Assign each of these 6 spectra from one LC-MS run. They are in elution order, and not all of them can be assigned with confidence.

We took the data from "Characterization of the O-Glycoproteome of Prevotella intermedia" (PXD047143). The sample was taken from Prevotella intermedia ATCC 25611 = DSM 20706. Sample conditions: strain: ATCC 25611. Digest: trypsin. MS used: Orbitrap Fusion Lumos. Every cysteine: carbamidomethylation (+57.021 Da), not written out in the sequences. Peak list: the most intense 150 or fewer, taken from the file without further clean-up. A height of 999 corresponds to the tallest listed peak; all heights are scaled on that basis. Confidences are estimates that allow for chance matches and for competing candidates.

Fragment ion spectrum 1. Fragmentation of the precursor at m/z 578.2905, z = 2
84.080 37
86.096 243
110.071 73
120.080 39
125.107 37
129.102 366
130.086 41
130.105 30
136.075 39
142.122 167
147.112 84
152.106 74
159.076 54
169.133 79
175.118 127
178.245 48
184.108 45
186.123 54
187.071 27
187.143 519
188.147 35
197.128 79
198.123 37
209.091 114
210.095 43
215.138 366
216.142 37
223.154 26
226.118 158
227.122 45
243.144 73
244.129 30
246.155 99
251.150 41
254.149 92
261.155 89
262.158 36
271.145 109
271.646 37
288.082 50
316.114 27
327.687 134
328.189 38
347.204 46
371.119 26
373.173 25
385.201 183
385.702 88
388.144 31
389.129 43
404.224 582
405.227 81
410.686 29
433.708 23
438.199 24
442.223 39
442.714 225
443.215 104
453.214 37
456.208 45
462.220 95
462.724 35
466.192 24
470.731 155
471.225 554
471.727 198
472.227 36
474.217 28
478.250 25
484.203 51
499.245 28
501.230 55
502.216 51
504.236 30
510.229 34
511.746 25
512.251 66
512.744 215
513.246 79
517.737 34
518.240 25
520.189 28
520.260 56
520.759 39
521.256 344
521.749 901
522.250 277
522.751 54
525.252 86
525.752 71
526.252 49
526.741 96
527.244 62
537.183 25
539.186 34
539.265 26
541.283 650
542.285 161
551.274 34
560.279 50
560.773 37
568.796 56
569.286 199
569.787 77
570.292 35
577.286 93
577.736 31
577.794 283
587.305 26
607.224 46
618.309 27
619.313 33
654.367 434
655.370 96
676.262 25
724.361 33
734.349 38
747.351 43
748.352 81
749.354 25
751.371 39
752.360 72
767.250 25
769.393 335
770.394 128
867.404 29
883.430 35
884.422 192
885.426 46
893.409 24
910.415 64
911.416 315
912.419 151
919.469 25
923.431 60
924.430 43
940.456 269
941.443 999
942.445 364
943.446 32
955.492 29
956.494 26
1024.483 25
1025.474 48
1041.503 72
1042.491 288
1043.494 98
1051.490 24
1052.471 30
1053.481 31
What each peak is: nothing assigned
Proposed peptide: no confident match

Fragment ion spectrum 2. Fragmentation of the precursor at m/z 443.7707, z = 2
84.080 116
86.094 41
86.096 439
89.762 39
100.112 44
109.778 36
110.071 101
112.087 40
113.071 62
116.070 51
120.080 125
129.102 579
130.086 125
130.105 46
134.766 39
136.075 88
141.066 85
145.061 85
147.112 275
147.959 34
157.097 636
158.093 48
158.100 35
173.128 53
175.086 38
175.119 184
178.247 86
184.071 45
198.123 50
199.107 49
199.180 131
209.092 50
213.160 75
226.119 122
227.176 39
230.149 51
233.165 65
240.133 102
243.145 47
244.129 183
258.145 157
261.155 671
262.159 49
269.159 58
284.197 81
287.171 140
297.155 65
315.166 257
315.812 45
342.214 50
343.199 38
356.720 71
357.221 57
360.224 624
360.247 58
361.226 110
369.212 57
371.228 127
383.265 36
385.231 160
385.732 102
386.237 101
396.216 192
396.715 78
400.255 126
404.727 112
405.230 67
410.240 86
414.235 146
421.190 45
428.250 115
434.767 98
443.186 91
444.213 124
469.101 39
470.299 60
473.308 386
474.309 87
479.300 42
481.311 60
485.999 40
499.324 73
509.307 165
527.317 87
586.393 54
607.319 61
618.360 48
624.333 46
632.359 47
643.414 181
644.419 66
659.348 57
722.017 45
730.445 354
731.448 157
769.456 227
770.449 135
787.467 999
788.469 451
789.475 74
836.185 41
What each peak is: nothing assigned
Proposed peptide: no peptide assigned

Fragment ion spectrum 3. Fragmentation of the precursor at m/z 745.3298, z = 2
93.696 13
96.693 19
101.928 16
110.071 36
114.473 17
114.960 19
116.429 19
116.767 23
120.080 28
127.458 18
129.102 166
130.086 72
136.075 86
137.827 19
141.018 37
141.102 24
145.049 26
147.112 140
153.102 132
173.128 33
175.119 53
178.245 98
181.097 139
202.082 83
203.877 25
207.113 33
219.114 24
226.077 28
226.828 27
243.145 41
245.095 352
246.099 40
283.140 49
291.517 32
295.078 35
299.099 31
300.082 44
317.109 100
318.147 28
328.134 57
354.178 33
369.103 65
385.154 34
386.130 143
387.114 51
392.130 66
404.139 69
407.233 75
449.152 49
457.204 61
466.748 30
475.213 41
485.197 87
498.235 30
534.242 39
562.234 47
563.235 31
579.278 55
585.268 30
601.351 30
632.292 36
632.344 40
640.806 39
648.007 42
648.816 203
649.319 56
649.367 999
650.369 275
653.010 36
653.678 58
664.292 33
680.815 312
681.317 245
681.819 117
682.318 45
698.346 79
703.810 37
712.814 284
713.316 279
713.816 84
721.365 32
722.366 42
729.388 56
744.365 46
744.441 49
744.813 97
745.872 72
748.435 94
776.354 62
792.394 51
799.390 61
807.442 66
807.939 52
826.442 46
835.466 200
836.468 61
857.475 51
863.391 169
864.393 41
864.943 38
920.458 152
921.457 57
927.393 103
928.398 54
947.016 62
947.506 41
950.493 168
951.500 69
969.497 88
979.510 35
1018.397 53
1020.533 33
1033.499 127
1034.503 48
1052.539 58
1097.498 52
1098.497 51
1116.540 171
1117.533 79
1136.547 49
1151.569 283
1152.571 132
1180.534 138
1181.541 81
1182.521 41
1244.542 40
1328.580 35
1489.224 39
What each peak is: nothing assigned
Proposed peptide: not identified

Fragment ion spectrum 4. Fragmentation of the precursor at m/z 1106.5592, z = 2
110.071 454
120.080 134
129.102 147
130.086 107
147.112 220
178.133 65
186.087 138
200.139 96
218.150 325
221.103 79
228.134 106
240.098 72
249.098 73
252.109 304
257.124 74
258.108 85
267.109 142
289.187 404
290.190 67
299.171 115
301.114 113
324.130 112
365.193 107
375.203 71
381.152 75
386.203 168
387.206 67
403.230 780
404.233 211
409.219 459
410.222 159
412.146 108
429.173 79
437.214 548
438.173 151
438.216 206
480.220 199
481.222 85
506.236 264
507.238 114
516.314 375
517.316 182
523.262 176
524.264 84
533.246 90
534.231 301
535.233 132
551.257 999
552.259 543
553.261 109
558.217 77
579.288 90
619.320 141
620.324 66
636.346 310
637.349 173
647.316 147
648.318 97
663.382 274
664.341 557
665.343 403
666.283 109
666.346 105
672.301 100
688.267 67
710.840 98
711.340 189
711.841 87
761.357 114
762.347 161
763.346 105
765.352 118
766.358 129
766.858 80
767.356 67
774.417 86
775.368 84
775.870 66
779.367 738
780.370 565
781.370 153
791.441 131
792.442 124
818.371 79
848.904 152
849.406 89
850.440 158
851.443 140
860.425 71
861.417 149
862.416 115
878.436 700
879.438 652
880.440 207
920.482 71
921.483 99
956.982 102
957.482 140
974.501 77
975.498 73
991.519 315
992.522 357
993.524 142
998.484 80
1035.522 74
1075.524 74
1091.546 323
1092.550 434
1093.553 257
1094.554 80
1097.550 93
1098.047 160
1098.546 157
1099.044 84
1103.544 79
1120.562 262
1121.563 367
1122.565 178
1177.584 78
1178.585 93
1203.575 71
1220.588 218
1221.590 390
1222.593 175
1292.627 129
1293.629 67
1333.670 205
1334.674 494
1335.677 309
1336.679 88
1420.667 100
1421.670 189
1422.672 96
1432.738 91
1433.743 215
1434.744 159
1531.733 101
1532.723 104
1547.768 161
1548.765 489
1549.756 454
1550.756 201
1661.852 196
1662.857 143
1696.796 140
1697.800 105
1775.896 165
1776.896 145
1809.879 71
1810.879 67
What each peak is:
m/z 110.071: imm. H
m/z 120.080: imm. F
m/z 129.102: y1-H2O
m/z 130.086: y1-NH3
m/z 147.112: y1
m/z 186.087: internal NA
m/z 200.139: y2-H2O
m/z 218.150: y2
m/z 228.134: internal NI
m/z 240.098: internal EQ-H2O
m/z 249.098: internal EH-H2O
m/z 252.109: internal HN
m/z 257.124: internal NAA
m/z 258.108: internal EQ
m/z 267.109: internal EH
m/z 289.187: y3
m/z 290.190: y3 iso1
m/z 299.171: internal INA
m/z 301.114: internal EGN
m/z 324.130: internal GEH
m/z 365.193: internal HNI
m/z 375.203: internal FIN
m/z 381.152: internal EHN
m/z 386.203: y4-NH3
m/z 387.206: y4-NH3 iso1
m/z 403.230: y4
m/z 404.233: y4 iso1
m/z 409.219: a4
m/z 410.222: a4 iso1
m/z 429.173: internal GNEQ
m/z 437.214: b4
m/z 438.173: internal GEHN
m/z 438.216: b4 iso1
m/z 480.220: internal HNID
m/z 481.222: internal HNID iso1
m/z 516.314: y5
m/z 517.316: y5 iso1
m/z 523.262: a5
m/z 524.264: a5 iso1
m/z 533.246: b5-H2O
m/z 534.231: b5-NH3
m/z 535.233: b5-NH3 iso1
m/z 551.257: b5
m/z 552.259: b5 iso1
m/z 553.261: b5 iso2
m/z 636.346: a6
m/z 637.349: a6 iso1
m/z 647.316: b6-NH3
m/z 648.318: b6-NH3 iso1
m/z 663.382: y6
m/z 664.341: b6
m/z 665.343: b6 iso1
m/z 666.346: b6 iso2
m/z 710.840: b13^2+
m/z 711.340: b13^2+ iso1
m/z 711.841: b13^2+ iso2
m/z 761.357: b7-H2O
m/z 762.347: b7-NH3
m/z 763.346: b7-NH3 iso1
m/z 766.358: b14-NH3^2+
m/z 766.858: b14-NH3^2+ iso1
m/z 767.356: b14-NH3^2+ iso2
m/z 774.417: y7-NH3
m/z 779.367: b7
m/z 780.370: b7 iso1
m/z 781.370: b7 iso2
m/z 791.441: y7
m/z 792.442: y7 iso1
m/z 850.440: a8
m/z 851.443: a8 iso1
m/z 860.425: b8-H2O
m/z 861.417: b8-NH3
m/z 862.416: b8-NH3 iso1
m/z 878.436: b8
m/z 879.438: b8 iso1
m/z 880.440: b8 iso2
m/z 920.482: y8
m/z 921.483: y8 iso1
m/z 974.501: b9-NH3
m/z 975.498: b9-NH3 iso1
m/z 991.519: b9
m/z 992.522: b9 iso1
m/z 993.524: b9 iso2
m/z 1091.546: y10
m/z 1092.550: y10 iso1
m/z 1093.553: y10 iso2
m/z 1094.554: y10 iso3
m/z 1097.550: precursor-NH3^2+
m/z 1098.047: precursor-NH3^2+ iso1
m/z 1098.546: precursor-NH3^2+ iso2
m/z 1099.044: precursor-NH3^2+ iso3
m/z 1103.544: b10-NH3
m/z 1120.562: b10
m/z 1121.563: b10 iso1
m/z 1122.565: b10 iso2
m/z 1177.584: b11
m/z 1178.585: b11 iso1
m/z 1220.588: y11
m/z 1221.590: y11 iso1
m/z 1222.593: y11 iso2
m/z 1333.670: y12
m/z 1334.674: y12 iso1
m/z 1335.677: y12 iso2
m/z 1336.679: y12 iso3
m/z 1420.667: b13
m/z 1421.670: b13 iso1
m/z 1422.672: b13 iso2
m/z 1432.738: y13
m/z 1433.743: y13 iso1
m/z 1434.744: y13 iso2
m/z 1547.768: y14
m/z 1548.765: y14 iso1
m/z 1549.756: y14 iso2
m/z 1550.756: y14 iso3
Proposed peptide: LGEHNIDVLEGNEQFINAAK with an M+1 precursor - 0.90

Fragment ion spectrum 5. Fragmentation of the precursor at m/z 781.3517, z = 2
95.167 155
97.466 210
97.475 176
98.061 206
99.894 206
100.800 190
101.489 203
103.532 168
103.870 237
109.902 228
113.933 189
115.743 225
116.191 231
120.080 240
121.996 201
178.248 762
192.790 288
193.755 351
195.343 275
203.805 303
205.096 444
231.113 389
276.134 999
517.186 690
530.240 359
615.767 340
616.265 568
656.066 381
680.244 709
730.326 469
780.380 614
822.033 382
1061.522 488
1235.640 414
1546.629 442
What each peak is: nothing assigned
Proposed peptide: unknown

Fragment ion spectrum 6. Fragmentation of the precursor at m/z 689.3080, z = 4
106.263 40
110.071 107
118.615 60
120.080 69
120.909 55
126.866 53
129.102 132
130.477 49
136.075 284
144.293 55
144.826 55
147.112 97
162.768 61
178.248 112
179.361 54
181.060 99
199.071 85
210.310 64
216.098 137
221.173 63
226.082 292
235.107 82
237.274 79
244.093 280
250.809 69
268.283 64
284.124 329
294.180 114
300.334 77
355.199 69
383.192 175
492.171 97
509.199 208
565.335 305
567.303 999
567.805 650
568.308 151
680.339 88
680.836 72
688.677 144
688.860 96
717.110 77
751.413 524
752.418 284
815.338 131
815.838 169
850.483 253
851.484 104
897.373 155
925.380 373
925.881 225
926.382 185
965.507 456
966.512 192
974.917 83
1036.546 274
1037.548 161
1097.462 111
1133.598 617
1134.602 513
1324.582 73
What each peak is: nothing assigned
Proposed peptide: no peptide assigned